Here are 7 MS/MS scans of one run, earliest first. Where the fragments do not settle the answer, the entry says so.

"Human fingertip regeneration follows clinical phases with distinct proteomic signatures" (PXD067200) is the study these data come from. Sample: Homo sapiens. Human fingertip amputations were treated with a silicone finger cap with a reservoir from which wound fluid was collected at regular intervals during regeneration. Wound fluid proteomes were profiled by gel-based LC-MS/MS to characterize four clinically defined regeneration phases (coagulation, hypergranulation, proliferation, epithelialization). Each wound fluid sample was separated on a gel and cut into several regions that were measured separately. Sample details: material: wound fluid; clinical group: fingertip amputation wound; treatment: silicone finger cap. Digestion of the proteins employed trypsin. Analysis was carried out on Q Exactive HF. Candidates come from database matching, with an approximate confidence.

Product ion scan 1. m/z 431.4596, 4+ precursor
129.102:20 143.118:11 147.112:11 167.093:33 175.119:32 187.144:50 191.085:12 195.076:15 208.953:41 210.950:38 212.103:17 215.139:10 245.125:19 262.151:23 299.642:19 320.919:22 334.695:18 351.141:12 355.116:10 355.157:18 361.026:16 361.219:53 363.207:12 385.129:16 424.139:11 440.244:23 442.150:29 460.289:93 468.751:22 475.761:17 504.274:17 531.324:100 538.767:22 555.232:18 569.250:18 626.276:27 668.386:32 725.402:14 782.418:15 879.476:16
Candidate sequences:
1. SC(+57.02)H(+57.02)LAM(+15.99)APNHAVVSR (confidence 45%)
2. (+57.02)-SC(+57.02)HLAM(+15.99)APNHAVVSR (confidence 30%)
The peaks do not settle the modification site.
Labelled peaks (best match): {"y1": 175.119, "y2": 262.151, "y3": 361.219, "y4": 460.289, "y5": 531.324, "y6": 668.386, "y6 2+": 334.695, "y7": 782.418, "y8": 879.476, "y8 2+": 440.244, "y9 2+": 475.761, "b3": 442.150, "b4": 555.232, "b5": 626.276, "y2-NH3": 245.125, "b3-H2O": 424.139, "internal PN": 212.103, "internal C(+57.02)H(+57.02)": 355.116}

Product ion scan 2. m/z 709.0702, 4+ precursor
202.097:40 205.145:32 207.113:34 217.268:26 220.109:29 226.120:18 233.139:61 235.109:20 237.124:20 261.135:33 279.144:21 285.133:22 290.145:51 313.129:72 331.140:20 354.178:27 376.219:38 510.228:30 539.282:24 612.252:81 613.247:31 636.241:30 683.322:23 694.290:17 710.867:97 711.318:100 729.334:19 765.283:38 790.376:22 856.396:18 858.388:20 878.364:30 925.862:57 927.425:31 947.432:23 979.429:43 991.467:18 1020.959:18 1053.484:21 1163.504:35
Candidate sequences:
1. W(+15.99)QQGNVFSC(+57.02)SVM(+15.99)HEALHNHYTQK (confidence 30%)
Labelled peaks: {"y3": 376.219, "y4": 539.282, "y5 3+": 226.120, "y6": 790.376, "y7": 927.425, "y16 2+": 979.429, "b2": 331.140, "b6": 729.334, "y4-H2O 2+": 261.135, "y16-CH4SO 2+": 947.432, "b2-H2O": 313.129, "b5-H2O": 612.252, "b5-NH3": 613.247, "b6-H2O": 711.318, "b7-H2O": 858.388}

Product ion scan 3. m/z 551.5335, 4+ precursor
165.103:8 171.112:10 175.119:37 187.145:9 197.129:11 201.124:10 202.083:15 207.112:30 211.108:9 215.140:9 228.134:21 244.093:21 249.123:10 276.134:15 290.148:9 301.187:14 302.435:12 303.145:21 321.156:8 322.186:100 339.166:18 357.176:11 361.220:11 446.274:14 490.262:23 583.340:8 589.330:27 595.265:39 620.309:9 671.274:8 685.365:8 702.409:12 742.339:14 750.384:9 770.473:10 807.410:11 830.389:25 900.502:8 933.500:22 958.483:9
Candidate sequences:
1. GGSFQLNELQGLKSC(+57.02)HTGLR as its M+1 isotope (confidence 85%)
Labelled peaks: {"y1": 175.119, "y4": 446.274, "y5": 583.340, "y7": 830.389, "y8": 958.483, "y12 2+": 685.365, "b3": 202.083, "y11-NH3 2+": 620.309}

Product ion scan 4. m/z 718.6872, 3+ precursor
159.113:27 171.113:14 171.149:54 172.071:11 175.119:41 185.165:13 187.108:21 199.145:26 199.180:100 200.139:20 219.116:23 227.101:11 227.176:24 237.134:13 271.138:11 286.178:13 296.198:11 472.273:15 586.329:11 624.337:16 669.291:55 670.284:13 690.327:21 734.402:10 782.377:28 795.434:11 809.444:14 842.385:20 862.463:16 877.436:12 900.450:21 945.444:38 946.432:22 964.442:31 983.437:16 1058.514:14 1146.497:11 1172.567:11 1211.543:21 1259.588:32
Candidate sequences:
1. LISVDTEHSNIYLQN(-17.03)GPDR (confidence 30%)
2. LISVDTEHSNIYLQ(-17.03)NGPDR (confidence 10%)
The peaks do not settle the modification site.
Labelled peaks (best match): {"y1": 175.119, "y6": 669.291, "y7": 782.377, "y8": 945.444, "y9": 1058.514, "y10": 1172.567, "y11": 1259.588, "y17 2+": 964.442, "b2": 227.176, "y12-NH3 2+": 690.327, "b3-H2O": 296.198, "b8-H2O": 877.436, "a2": 199.180, "internal SV-CO": 159.113, "internal SV": 187.108}

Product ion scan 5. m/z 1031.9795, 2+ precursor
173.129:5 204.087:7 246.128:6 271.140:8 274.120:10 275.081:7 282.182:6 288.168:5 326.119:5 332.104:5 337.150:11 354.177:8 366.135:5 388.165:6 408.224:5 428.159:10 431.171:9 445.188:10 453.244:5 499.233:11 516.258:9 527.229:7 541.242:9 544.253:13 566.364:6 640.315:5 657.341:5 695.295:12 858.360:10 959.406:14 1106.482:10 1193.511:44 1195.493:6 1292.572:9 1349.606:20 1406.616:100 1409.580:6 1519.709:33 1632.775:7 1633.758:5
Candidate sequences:
1. VGNC(+57.02)LIGGVSFTYC(+57.02)C(+57.02)TRV (confidence 99%)
Labelled peaks: {"y5": 695.295, "y6": 858.360, "y7": 959.406, "y8": 1106.482, "y9": 1193.511, "y10": 1292.572, "y11": 1349.606, "y12": 1406.616, "y13": 1519.709, "y14": 1632.775, "b3": 271.140, "b4": 431.171, "b5": 544.253, "b6": 657.341, "b5-NH3": 527.229, "b6-NH3": 640.315, "a5": 516.258, "internal C(+57.02)L-CO": 246.128, "internal C(+57.02)L": 274.120, "internal NC(+57.02)": 275.081, "internal GNC(+57.02)": 332.104, "internal NC(+57.02)L": 388.165, "internal GNC(+57.02)L": 445.188}

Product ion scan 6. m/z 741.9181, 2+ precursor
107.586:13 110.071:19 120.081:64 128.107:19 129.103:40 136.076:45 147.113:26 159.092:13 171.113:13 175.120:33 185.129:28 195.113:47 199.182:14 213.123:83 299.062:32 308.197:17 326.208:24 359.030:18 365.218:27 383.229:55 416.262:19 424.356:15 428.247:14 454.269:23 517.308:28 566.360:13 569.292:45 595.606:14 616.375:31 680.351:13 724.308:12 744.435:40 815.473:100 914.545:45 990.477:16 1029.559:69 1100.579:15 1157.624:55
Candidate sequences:
1. (+42.01)-LGLGADVAQVTGALR (confidence 90%)
Labelled peaks: {"y1": 175.120, "y4": 416.262, "y5": 517.308, "y6": 616.375, "y7": 744.435, "y8": 815.473, "y9": 914.545, "y10": 1029.559, "y12": 1157.624, "b2": 213.123, "b3": 326.208, "b4": 383.229, "b5": 454.269, "b6": 569.292, "b2-H2O": 195.113, "b3-H2O": 308.197, "b4-H2O": 365.218, "a1": 128.107, "a2": 185.129, "internal GL": 171.113}

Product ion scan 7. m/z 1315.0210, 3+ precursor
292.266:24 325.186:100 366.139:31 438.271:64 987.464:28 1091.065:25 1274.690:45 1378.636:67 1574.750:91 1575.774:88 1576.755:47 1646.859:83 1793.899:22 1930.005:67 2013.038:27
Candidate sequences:
1. IYDPNNNRYEVPVPLNIPSVPSSTPEGQLYDVLIK as its M+2 isotope (confidence 60%)
Labelled peaks: {"y11": 1274.690, "y15": 1646.859, "y18": 1930.005, "b8": 987.464, "b11": 1378.636, "b13": 1574.750, "internal PLN": 325.186, "internal PLNI": 438.271}